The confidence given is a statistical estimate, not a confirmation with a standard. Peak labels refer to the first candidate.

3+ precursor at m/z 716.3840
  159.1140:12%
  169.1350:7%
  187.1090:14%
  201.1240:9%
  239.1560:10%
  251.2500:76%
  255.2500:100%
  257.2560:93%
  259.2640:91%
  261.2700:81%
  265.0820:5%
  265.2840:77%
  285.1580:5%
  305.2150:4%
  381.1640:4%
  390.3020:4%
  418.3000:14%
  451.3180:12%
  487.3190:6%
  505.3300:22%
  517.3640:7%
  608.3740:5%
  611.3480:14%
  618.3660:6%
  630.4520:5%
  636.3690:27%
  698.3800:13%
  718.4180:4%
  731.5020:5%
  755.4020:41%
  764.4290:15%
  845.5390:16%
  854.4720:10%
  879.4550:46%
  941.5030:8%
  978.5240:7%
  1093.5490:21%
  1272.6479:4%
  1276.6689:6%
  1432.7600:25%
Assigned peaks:
tag ion 305.2150
a1 390.3020
b1 418.3000
y1 451.3180
b2-H2O 487.3190
b2 505.3300
a3 608.3740
y2 611.3480
b3 636.3690
y3 698.3800
y4 755.4020
b4 764.4290
y5 854.4720
b5 879.4550
y6 941.5030
b6 978.5240
b7 1093.5490
Call: [+304.2071]-ISMQDVDLSVGSC[+57.0215]K[+304.2071]
Estimated probability: 99%
PTMs: a TMTpro tag on the N-terminus, carbamidomethylation on C13 and a TMTpro tag on K14 | Monoisotopic mass: 2146.1259 Da | Precursor mass error: +2.0 ppm | Matched intensity: 29% | Backbone bonds with an ion: 13 of 13 | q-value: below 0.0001

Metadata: The sample originates from Cricetulus griseus. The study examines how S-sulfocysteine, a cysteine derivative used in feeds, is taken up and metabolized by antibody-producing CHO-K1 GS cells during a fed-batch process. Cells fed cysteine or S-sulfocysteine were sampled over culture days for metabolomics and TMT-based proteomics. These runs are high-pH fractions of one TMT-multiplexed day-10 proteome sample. Conditions of this sample: run type: fraction series; strain: CHO-K1 GS; material: cells; extract: tryptic peptides, high pH reversed-phase fraction; fraction: fraction 3. For digestion, trypsin was used. Analysis was carried out on timsTOF Pro.